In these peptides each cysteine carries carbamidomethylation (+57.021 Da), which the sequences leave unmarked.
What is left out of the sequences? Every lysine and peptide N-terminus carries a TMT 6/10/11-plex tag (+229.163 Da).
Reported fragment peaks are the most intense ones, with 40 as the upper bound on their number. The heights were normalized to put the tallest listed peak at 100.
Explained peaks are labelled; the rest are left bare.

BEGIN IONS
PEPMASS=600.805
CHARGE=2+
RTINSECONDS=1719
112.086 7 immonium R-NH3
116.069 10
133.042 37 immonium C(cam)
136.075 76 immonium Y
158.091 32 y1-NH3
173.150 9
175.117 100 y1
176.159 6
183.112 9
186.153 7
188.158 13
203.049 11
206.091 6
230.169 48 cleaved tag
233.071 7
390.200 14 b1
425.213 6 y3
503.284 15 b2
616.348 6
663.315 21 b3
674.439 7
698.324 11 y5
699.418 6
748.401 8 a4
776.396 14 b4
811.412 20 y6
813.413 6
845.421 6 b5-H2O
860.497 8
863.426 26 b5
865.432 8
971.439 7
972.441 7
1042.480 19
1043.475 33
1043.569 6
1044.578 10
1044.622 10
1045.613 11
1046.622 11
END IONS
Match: CICLSYR
Estimated confidence: 0.98
Molecular formula: C48[13C]4H86N13[15N]O14S2; Calculated mass: 1199.5994 Da; Matched intensity: 66%; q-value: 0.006; Neutral mass: 1199.595 Da; Order taken from the database: none

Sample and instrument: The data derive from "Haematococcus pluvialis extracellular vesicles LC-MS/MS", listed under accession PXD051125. EVs isolated from culture medium; proteins extracted with an exosome protein kit, reduced with DTT, alkylated with iodoacetamide, trypsin digested, C18 desalted, TMT labelled, HPLC fractionated, LC-MS/MS, MaxQuant. Conditions of this sample: organism: Haematococcus pluvialis; material: extracellular vesicles from culture medium; treatment: high light (350 µmol/m2/s) and sodium acetate (45 mM) stress; extract: exosome protein extraction kit, tryptic peptides; method: TMT labelling, HPLC fractionation, LC-MS/MS. Digestion protease: trypsin.